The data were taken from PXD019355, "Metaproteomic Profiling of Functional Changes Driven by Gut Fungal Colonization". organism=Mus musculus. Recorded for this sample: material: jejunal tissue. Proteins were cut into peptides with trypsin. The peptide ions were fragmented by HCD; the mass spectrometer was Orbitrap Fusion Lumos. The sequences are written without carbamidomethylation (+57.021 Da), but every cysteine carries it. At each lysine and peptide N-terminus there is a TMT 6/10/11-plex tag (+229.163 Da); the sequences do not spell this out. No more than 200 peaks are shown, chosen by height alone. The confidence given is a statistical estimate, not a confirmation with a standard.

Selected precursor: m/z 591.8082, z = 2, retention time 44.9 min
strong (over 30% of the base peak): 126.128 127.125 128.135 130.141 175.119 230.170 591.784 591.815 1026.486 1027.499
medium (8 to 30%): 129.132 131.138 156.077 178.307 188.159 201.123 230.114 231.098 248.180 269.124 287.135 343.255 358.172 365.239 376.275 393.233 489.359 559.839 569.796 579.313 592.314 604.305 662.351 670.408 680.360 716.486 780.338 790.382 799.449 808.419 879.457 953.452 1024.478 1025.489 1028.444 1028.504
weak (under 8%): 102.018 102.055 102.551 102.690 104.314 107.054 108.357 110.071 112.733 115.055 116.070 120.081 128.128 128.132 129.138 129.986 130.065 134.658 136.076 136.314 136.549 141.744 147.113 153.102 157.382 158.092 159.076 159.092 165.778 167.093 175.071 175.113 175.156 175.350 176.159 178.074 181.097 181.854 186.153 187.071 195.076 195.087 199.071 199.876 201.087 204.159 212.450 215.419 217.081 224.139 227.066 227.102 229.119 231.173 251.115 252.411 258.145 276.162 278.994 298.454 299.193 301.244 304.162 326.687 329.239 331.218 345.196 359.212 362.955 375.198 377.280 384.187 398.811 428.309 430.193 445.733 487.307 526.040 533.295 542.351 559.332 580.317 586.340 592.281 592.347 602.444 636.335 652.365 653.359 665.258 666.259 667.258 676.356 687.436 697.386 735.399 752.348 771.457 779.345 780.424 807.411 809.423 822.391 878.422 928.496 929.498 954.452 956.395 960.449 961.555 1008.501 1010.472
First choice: YWTQAER (prob. 99%)
Chemical formula: C51[13C]4H80N13[15N]O15
Theoretical neutral mass: 1181.6032 Da
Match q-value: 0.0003
Protein: Xaa-Pro aminopeptidase 2 (Xpnpep2, B1AVD1)
Position in protein: 117-123
Species: Mus musculus
Identified fragments:
102.06: Imm-E
126.13: tag reporter
127.13: tag reporter
128.13: tag reporter
128.13: tag reporter
128.14: tag reporter
129.13: tag reporter
129.14: tag reporter
130.14: tag reporter
131.14: tag reporter
136.08: Imm-Y
158.09: y1-NH3
159.09: Imm-W
175.12: y1
230.17: tag ion
231.17: tag ion isotope
287.14: y2-NH3
304.16: y2
358.17: y3-NH3
365.24: a1
375.20: y3
393.23: b1
430.19: internal TQAE
579.31: b2
580.32: b2 isotope
604.31: y5
652.37: a3
662.35: b3-H2O
680.36: b3
780.42: a4
790.38: y6
808.42: b4
809.42: b4 isotope
879.46: b5
1008.50: b6